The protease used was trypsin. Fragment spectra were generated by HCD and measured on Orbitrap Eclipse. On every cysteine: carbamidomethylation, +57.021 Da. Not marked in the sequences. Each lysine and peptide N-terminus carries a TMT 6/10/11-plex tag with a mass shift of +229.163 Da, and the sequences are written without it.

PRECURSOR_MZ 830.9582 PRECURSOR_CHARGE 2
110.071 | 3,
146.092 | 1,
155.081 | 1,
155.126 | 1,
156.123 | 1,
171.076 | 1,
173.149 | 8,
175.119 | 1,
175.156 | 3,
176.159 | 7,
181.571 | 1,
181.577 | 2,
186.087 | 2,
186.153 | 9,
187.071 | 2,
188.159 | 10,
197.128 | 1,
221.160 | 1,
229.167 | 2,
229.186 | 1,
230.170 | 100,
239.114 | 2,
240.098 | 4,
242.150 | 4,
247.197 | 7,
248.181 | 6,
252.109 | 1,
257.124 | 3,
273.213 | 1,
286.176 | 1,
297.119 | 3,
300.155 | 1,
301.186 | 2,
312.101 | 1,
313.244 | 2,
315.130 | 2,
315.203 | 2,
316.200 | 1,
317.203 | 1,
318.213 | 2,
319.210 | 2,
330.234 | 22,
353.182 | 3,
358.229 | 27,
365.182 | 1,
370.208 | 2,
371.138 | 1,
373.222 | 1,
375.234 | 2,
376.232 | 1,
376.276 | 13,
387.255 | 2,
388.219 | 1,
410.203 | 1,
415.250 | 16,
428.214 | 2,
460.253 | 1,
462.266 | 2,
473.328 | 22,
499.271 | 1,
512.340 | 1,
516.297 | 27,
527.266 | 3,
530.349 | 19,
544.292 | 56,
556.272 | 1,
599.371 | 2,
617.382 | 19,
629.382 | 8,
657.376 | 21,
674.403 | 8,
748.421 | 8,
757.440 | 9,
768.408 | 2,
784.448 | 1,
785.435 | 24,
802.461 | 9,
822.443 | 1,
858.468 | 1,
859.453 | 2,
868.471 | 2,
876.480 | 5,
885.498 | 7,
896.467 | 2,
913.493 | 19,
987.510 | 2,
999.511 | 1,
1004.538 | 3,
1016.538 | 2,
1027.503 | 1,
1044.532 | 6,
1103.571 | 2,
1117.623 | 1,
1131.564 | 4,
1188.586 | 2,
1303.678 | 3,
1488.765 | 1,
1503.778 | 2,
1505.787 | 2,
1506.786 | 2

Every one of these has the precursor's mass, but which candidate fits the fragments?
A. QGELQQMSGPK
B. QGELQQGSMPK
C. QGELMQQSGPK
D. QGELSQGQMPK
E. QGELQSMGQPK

A, peptide QGELQQMSGPK. Compare the matched b and y ions: 18 for A, 14 for B, 15 for C, 10 for D and 12 for E.

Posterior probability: 99%
Labelled peaks: 155.081 (GP internal) | 187.071 (GE internal) | 230.170 (tag ion) | 242.150 (LQ internal) | 257.124 (QQ internal) | 300.155 (GEL internal) | 330.234 (a1+) | 358.229 (b1+) | 370.208 (LQQ internal) | 376.276 (y1+) | 387.255 (a2+) | 415.250 (b2+) | 428.214 (GELQ internal) | 473.328 (y2+) | 512.340 (y3-H2O+) | 516.297 (a3+) | 527.266 (b3-NH3+) | 530.349 (y3+) | 544.292 (b3+) | 599.371 (y4-H2O+) | 617.382 (y4+) | 629.382 (a4+) | 657.376 (b4+) | 748.421 (y5+) | 757.440 (a5+) | 768.408 (b5-NH3+) | 785.435 (b5+) | 822.443 (precursor-NH3++) | 858.468 (y6-H2O+) | 859.453 (y6-NH3+) | 876.480 (y6+) | 885.498 (a6+) | 896.467 (b6-NH3+) | 913.493 (b6+) | 987.510 (y7-NH3+) | 1004.538 (y7+) | 1016.538 (a7+) | 1027.503 (b7-NH3+) | 1044.532 (b7+) | 1103.571 (a8+) | 1117.623 (y8+) | 1131.564 (b8+) | 1188.586 (b9+) | 1303.678 (y10+)